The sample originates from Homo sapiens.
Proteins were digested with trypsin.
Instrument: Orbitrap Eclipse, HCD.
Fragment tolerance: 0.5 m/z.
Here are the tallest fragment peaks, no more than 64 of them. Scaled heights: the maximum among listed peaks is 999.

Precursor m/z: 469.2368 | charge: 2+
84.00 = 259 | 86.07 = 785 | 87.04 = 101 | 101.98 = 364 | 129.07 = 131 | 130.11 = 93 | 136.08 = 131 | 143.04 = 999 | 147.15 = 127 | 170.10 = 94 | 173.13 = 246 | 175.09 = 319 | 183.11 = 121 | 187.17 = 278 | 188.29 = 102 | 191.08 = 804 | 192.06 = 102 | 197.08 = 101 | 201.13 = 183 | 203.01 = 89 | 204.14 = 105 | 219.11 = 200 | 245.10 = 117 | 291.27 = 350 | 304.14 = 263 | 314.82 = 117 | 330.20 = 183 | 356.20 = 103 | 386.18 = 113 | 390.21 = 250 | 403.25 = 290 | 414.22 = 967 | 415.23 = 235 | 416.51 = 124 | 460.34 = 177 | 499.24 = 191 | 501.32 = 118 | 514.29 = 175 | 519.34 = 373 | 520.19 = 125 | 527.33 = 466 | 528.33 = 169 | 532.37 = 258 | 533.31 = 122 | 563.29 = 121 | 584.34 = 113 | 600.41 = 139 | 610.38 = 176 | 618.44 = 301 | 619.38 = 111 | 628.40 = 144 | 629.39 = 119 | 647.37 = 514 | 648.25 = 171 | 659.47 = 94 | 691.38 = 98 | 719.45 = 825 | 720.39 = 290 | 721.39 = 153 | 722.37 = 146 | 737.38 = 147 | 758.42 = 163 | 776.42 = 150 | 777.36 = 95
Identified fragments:
mz,ion
147.15,y1
191.08,a2
201.13,b2-H2O
204.14,y2
219.11,b2
291.27,y3
390.21,y4
460.34,prec-H2O²⁺
501.32,y5-H2O
519.34,y5
520.19,y5 isotope
600.41,y6-H2O
618.44,y6
619.38,y6 isotope
647.37,b6
648.25,b6 isotope
719.45,y7
720.39,y7 isotope
Putative peptide: SMTVEVSGK
Estimated probability: 99%
Mods: none; Molecular formula: C38H68N10O15S; Calculated mass: 936.4586 Da; Precursor error: +0.4 ppm; Measured neutral mass: 936.459 Da; Residues the ladder does not order: S1-M2